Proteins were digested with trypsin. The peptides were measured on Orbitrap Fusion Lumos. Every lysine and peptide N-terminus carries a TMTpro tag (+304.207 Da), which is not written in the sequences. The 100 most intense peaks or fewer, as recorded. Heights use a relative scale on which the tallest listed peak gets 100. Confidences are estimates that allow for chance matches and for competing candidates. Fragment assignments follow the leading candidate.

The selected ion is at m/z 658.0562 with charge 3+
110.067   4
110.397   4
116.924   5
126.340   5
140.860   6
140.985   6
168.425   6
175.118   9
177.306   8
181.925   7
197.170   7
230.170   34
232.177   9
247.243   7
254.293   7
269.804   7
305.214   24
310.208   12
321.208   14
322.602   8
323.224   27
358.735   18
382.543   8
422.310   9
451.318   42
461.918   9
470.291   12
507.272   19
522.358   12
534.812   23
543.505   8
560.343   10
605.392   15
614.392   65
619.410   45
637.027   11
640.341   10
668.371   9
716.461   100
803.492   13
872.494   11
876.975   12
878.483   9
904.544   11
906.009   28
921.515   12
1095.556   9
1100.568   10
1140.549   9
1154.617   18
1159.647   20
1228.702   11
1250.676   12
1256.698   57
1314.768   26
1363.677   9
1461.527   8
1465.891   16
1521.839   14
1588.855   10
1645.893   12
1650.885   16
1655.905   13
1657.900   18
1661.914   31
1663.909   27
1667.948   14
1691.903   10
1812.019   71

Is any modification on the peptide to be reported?
Modifications to report: none.

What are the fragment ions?
451.318  y1
522.358  y2
619.410  y3
310.208  y3++
716.461  y4
358.735  y4++
803.492  y5
904.544  y6
1465.891  y8
507.272  b2
470.291  b3++
534.812  b4++
1256.698  b6
1521.839  b9
668.371  b7-H2O++
1228.702  a6
305.214  intact tag

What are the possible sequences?
SDKETSPPAK
Posterior probability: 0.99

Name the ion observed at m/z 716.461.
m/z 716.461 is due to y4, that is, the last 4 residues (PPAK), charge 1+.

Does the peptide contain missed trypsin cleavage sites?
1, after K3.

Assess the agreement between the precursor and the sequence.
The calculated m/z equals 658.0559; accordingly, the error equals +0.5 ppm.